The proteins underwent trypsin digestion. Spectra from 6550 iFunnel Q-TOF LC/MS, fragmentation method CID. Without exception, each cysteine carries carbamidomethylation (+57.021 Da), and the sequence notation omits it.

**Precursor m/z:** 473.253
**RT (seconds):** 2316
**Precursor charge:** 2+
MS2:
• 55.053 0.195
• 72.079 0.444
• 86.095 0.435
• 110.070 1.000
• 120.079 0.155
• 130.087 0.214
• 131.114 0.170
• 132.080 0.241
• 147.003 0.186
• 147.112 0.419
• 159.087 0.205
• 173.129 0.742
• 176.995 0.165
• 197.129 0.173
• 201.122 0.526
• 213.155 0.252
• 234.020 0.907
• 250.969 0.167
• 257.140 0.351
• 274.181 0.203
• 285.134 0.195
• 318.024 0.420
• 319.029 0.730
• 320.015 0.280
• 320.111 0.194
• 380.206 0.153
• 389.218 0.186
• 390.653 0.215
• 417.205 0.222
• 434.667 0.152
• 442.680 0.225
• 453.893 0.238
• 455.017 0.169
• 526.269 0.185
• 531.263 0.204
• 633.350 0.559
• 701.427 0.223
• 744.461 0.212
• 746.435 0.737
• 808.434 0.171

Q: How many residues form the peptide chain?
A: It has 7 residues.

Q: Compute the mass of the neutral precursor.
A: In daltons, 944.491, from (m/z − 1.00728) × 2.

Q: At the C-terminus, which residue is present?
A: Lysine, symbol K.

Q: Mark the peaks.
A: y1 at 147.112, y6 at 808.434, b2 at 285.134, b4 at 526.269, y1-NH3 at 130.087, y4-NH3 at 531.263, b3-H2O at 380.206, a2 at 257.140, int. FLQ at 389.218, L/I immonium at 86.095, H immonium at 110.070, F immonium at 120.079

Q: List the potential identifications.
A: HFLQSWK
Estimated confidence: 0.95

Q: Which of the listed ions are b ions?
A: b2 and b4.

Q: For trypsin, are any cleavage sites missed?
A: No site was missed.